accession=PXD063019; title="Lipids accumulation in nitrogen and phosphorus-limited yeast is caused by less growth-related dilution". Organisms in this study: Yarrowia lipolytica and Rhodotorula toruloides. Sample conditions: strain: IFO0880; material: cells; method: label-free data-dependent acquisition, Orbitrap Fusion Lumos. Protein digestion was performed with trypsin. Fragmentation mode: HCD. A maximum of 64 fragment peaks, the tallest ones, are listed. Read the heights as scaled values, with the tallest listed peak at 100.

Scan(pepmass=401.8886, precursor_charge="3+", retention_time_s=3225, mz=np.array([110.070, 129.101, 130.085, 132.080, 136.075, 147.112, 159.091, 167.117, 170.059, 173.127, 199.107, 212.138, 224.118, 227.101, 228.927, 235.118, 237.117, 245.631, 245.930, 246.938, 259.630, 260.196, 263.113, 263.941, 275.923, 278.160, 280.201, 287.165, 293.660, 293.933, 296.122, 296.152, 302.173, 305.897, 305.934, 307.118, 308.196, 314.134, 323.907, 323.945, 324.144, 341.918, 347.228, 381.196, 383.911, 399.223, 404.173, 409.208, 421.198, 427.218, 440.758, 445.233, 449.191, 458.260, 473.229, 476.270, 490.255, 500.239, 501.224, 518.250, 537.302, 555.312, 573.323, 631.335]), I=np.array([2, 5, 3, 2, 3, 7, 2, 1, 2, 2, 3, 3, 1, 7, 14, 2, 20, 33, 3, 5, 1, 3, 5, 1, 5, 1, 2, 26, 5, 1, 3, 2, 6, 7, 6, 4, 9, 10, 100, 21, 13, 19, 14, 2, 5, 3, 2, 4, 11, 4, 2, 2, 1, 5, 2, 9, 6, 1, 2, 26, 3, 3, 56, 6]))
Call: WHPPLPESLK [99%]
Mass error: -0.7 ppm
Matched intensity: 43%
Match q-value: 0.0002
Protein match: Mitochondrial ribosomal subunit protein-domain containing protein (FGENESH: predicted gene_7.317, A0A0K3CLH9)
Residues: 147-156
Taxon: Rhodotorula toruloides
Precursor neutral mass: 1202.644 Da
Stretches of unproven order: W1-H2
Peaks accounted for: 573.323 is y5+ | 287.165 is y5++ | 518.250 is b4+ | 347.228 is y3+ | 324.144 is b2+ | 421.198 is b3+ | 314.134 is internal-PES | 308.196 is internal-PPL | 476.270 is y4+ | 147.112 is y1+ | 490.255 is a4+ | 631.335 is b5+ | 129.101 is y1-H2O+ | 458.260 is y4-H2O+ | 427.218 is internal-LPES | 130.085 is y1-NH3+ | 555.312 is y5-H2O+ | 260.196 is y2+ | 296.122 is internal-PES-H2O | 159.091 is immonium W | 296.152 is a2+ | 440.758 is y8++ | 110.070 is immonium H | 278.160 is y5-H2O++ | 259.630 is b4++ | 500.239 is b4-H2O+